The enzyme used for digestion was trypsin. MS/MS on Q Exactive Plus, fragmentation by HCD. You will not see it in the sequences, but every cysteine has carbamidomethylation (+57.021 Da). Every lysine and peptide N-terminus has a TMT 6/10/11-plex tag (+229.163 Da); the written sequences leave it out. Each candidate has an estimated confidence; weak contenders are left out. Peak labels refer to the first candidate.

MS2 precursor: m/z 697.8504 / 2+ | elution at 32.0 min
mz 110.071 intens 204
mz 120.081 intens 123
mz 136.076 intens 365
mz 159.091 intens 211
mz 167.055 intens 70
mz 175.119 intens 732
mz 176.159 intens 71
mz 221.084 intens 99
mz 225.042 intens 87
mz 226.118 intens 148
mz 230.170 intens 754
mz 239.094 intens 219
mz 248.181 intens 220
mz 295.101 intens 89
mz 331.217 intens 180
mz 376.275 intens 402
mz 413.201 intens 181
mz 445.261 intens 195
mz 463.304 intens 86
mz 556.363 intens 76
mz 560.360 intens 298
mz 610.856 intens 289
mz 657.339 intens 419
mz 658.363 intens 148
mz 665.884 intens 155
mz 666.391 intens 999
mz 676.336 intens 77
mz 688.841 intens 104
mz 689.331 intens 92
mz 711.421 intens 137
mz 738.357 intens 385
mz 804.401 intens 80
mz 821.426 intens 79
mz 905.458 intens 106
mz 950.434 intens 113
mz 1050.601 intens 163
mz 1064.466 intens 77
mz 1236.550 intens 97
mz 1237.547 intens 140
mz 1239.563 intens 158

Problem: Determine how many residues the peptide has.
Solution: It contains 9 residues.

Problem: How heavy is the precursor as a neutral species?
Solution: 1393.686 Da [(m/z − 1.00728) × 2].

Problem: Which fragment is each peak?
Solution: 175.119 [y1 +R], 738.357 [y5], 950.434 [y7 +PD], 1064.466 [y8 +N], 331.217 [b1 +T], 445.261 [b2 +N], 657.339 [b4 +PD], 804.401 [b5 +F], 905.458 [b6 +T], 688.841 [precursor-18^2], 689.331 [precursor-17^2], 120.081 [immonium F], 159.091 [immonium W], 230.170 [cleaved tag]

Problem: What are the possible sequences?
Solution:
  TNPDFTWER 0.99

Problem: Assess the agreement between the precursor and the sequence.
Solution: Against the calculated m/z of 697.8487, the error is +2.4 ppm.